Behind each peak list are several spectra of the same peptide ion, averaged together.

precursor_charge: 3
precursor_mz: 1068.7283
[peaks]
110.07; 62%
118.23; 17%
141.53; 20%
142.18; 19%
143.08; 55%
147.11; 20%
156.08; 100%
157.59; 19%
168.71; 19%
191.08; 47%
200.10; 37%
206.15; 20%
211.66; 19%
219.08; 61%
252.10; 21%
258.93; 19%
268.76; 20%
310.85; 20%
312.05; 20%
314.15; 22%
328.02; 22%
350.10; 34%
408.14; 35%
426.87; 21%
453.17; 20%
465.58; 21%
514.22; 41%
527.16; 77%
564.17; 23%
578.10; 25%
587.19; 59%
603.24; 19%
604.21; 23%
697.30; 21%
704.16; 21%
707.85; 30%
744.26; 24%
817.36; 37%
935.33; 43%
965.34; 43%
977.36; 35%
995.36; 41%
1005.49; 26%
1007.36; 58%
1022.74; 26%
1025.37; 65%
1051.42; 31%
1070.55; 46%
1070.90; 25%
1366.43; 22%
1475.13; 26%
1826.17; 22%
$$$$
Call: SMDM[Oxidation]TQPEGEHSAHEGM[Oxidation]EGMDM[Oxidation]SHAESAH - long shot / SMDM[Oxidation]TQPEGEHSAHEGMEGM[Oxidation]DM[Oxidation]SHAESAH - long shot / SMDM[Oxidation]TQPEGEHSAHEGM[Oxidation]EGM[Oxidation]DMSHAESAH - long shot / SM[Oxidation]DMTQPEGEHSAHEGM[Oxidation]EGMDM[Oxidation]SHAESAH - long shot
Fragment annotation, assuming the first:
156.08: y(1)
110.07: Imm-H
219.08: b(2)
191.08: a(2)
935.33: b(17)-H2O^2
514.22: y(5)
350.10: internal DM[Oxidation]S
564.17: b(5)-H2O
314.15: y(3)
453.17: internal EGEH

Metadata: Sample species: Escherichia coli. The technique used to fragment the peptides was HCD.